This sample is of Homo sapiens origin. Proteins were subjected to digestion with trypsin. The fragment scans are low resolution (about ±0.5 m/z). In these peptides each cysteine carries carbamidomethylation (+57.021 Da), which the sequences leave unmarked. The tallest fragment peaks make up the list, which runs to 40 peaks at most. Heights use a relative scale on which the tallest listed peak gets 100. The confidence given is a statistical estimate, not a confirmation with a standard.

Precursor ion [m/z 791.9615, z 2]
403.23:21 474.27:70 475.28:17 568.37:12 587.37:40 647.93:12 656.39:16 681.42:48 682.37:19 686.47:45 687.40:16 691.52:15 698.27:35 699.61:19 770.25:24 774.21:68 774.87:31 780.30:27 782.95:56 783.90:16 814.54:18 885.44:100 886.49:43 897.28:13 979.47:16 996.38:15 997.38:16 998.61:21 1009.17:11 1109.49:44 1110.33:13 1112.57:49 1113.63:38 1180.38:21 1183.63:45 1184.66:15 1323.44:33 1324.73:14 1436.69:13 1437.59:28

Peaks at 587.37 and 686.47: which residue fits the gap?
The two peaks differ by 99.10; this matches valine (V), residue mass 99.07.

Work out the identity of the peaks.
885.44 -> y8; 474.27 -> y4; 782.95 -> prec-18(2+); 1112.57 -> y10; 1183.63 -> y11; 686.47 -> y6; 1109.49 -> b11; 886.49 -> y8+i; 587.37 -> y5; 1113.63 -> y10+i; 698.27 -> b7; 1323.44 -> b13; 998.61 -> y9; 403.23 -> y3; 1180.38 -> b12; 814.54 -> y7; 475.28 -> y4+i; 979.47 -> b10-17; 656.39 -> y12(2+); 687.40 -> y6+i; 996.38 -> b10; 1184.66 -> y11+i; 1110.33 -> b11+i; 1436.69 -> b14; 897.28 -> b9; 568.37 -> b6-17

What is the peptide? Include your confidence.
LASQANIAQVLAE[Methyl]LK
Estimated confidence: 0.90

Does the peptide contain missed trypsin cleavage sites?
Missed sites: 0.

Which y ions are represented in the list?
y3, y4, y5, y6, y7, y8, y9, y10, y11 and y12.